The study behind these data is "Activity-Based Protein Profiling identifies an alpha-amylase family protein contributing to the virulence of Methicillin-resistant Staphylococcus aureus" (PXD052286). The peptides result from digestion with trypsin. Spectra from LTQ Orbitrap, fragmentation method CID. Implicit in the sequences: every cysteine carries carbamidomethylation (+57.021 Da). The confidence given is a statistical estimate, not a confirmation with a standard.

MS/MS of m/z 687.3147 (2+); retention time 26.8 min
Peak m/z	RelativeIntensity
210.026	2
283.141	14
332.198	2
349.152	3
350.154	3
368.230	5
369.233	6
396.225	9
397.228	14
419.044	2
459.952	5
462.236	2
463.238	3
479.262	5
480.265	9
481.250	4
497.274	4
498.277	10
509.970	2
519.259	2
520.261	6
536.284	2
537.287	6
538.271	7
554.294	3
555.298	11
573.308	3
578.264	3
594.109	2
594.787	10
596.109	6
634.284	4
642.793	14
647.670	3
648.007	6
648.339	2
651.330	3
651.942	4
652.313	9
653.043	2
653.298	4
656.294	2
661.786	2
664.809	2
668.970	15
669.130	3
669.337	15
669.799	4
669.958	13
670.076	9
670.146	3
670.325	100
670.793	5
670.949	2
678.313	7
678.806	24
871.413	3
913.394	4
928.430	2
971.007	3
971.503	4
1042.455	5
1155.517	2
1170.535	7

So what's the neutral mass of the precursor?
Computed: 1372.615 Da. Method: (m/z − 1.00728) × 2.

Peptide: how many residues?
Residue count: 12.

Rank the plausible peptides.
AFIESHWGNQNA, probability 0.99

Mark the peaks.
  913.39 y8
  1155.52 y10
  578.26 y10^2+
  332.20 b3
  871.41 b7
  928.43 b8
  1170.54 b10
  642.79 b11^2+
  634.28 b11-NH3^2+
  678.31 parent-H2O^2+
  678.81 parent-NH3^2+

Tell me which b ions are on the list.
b3, b7, b8, b10 and b11.

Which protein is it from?
Peptide methionine sulfoxide reductase MsrA 2 (msrA2, P65445), residues 166 to 177.

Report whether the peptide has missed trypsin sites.
None were missed.